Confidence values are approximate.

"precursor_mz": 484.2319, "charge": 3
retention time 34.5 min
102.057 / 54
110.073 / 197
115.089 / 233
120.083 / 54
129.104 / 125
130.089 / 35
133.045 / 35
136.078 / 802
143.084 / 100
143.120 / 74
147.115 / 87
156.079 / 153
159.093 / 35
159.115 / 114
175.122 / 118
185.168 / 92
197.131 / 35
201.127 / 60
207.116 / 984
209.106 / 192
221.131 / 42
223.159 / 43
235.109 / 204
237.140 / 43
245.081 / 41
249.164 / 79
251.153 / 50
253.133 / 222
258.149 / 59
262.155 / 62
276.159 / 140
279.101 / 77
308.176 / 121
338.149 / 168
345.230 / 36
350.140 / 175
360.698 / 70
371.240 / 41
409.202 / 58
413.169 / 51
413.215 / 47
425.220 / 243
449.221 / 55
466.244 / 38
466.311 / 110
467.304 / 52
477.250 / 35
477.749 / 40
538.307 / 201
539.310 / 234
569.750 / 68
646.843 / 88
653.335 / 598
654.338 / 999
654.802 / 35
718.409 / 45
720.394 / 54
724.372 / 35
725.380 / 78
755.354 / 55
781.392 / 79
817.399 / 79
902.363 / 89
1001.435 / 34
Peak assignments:
ion	m/z
y1	156.079
y2	253.133
y3	413.169
y7	902.363
y8	1001.435
y9(2+)	569.750
y11(2+)	654.802
b2	143.084
a2	115.089
Imm-E	102.057
Imm-H	110.073
Imm-C(cam)	133.045
Assignment: AAGIHVTC(+57.02)EVC(+57.02)PH (highly likely, 85%)
Modifications: carbamidomethylation on C8 and carbamidomethylation on C11
Monoisotopic mass: 1449.6493 Da
Matched intensity: 15%
Bond coverage: 7 of 12
Termini: one end was not made by the enzyme
Order taken from the database: G3-I4, T7-V10

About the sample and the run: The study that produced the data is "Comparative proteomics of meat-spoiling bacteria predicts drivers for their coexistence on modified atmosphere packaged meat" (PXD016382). The sample: material: bacterial cells; medium: meat simulation medium; time: exponential growth phase. The protein sample was treated with trypsin for digestion. The instrument was Q Exactive HF-X, and the fragmentation method was HCD.